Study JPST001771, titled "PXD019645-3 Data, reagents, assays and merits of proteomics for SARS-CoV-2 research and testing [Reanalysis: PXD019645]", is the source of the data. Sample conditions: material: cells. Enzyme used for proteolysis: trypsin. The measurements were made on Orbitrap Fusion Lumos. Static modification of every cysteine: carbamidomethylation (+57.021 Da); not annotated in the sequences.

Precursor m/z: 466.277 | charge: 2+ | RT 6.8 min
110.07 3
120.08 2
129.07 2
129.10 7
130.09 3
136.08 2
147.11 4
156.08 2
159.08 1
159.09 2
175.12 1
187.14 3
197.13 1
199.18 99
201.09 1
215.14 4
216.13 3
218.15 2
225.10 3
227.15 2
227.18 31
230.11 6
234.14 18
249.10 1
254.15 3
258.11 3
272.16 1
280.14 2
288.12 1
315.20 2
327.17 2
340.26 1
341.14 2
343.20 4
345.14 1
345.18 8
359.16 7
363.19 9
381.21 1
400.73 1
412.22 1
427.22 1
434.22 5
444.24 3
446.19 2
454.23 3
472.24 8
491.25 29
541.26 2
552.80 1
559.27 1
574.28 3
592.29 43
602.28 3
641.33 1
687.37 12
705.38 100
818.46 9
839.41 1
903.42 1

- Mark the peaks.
  147.11	y1
234.14	y2
363.19	y3
434.22	y4
491.25	y5
592.29	y6
705.38	y7
818.46	y8
227.18	b2
340.26	b3
129.10	y1-H2O
130.09	y1-NH3
216.13	y2-H2O
345.18	y3-H2O
574.28	y6-H2O
687.37	y7-H2O
400.73	y8-H2O^2+
199.18	a2
129.07	int GA
159.08	int TG
187.14	int LT-CO
197.13	int LT-H2O
201.09	int AE
215.14	int LT
230.11	int TGA
254.15	int LTG-H2O
258.11	int GAE
272.16	int LTG
288.12	int AES
343.20	int LTGA
345.14	int GAES
359.16	int TGAE

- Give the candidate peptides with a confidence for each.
  LILTGAESK, probability 0.99

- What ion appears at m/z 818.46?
  mz=818.46; ion=y8; description=the last 8 residues (ILTGAESK), charge 1+

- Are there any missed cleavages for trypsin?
  It has none.

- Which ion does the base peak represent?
  The signal at m/z 705.38 corresponds to y7, namely the last 7 residues (LTGAESK), charge 1+.